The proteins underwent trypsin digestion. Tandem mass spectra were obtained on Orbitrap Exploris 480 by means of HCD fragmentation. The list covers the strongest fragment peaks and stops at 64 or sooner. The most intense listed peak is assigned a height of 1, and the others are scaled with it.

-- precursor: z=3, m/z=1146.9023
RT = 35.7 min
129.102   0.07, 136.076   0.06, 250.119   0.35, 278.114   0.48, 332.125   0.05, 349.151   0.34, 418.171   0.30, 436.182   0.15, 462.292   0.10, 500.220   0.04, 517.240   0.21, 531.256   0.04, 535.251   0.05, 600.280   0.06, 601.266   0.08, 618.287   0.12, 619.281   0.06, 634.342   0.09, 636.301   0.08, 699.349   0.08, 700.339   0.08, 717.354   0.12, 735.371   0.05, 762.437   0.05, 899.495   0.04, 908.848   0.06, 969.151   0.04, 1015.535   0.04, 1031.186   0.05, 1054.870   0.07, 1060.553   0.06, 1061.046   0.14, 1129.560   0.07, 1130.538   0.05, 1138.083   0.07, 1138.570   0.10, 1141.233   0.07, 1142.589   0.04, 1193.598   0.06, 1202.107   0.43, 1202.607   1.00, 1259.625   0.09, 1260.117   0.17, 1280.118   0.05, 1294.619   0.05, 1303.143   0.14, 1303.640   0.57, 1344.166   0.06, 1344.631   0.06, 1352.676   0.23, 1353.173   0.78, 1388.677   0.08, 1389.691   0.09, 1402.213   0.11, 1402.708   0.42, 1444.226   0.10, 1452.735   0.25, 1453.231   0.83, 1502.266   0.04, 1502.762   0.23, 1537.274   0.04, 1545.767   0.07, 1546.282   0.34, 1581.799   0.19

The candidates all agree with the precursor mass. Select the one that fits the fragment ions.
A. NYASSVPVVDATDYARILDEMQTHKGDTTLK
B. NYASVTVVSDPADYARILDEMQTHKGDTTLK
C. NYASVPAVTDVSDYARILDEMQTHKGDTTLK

B - NYASVTVVSDPADYARILDEMQTHKGDTTLK. Number of matched b and y ions: 12 for A, 20 for B and 14 for C.

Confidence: almost certain
Fragment ions:
| m/z | ion |
|---|---|
| 129.102 | y1-H2O |
| 136.076 | imm(Y) |
| 250.119 | a2 |
| 278.114 | b2 |
| 332.125 | b3-NH3 |
| 349.151 | b3 |
| 418.171 | b4-H2O |
| 436.182 | b4 |
| 462.292 | y4 |
| 517.240 | b5-H2O |
| 535.251 | b5 |
| 618.287 | b6-H2O |
| 619.281 | b6-NH3 |
| 634.342 | y6 |
| 636.301 | b6 |
| 717.354 | b7-H2O |
| 735.371 | b7 |
| 762.437 | y7 |
| 899.495 | y8 |
| 1060.553 | y18++ |
| 1061.046 | y18++ isotope |
| 1141.233 | precursor-NH3+++ |
| 1193.598 | y21-NH3++ |
| 1202.107 | y21++ |
| 1202.607 | y21++ isotope |
| 1259.625 | y11 |
| 1294.619 | y23-NH3++ |
| 1303.143 | y23++ |
| 1344.166 | y24-NH3++ |
| 1352.676 | y24++ |
| 1388.677 | y12 |
| 1389.691 | y12 isotope |
| 1402.213 | y25++ |
| 1444.226 | y26-NH3++ |
| 1452.735 | y26++ |
| 1453.231 | y26++ isotope |
| 1502.266 | y27++ |
| 1537.274 | y28-NH3++ |
| 1545.767 | y28++ |